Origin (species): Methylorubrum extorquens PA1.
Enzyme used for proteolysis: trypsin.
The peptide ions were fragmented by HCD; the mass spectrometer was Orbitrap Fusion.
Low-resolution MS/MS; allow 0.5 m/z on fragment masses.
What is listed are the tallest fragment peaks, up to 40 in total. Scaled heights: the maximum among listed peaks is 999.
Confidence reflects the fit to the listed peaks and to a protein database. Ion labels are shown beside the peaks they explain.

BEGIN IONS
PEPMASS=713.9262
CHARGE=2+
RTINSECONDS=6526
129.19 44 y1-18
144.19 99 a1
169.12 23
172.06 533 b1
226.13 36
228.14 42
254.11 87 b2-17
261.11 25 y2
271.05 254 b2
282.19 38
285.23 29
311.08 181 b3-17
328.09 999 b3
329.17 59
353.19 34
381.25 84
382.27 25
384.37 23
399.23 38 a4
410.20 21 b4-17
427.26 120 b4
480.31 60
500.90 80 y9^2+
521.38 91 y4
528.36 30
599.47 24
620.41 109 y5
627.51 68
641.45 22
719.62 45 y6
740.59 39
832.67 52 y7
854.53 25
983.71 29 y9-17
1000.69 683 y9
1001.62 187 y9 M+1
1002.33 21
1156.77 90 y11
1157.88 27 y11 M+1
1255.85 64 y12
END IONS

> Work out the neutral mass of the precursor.
1425.838 Da. Working: subtract the proton mass 1.00728 from the m/z, then multiply by 2.

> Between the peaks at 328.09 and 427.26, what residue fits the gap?
Gap: 99.17 | Match: valine (V) | Residue mass: 99.07

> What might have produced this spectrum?
[+43.0058]-QVGVPALVVFLNK
Posterior probability: 0.90

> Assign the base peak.
The peak at m/z 328.09 belongs to b3, i.e. the first 3 residues (QVG), charge 1+.

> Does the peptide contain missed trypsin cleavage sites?
Zero missed sites.

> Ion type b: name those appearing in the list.
b1, b2, b3 and b4.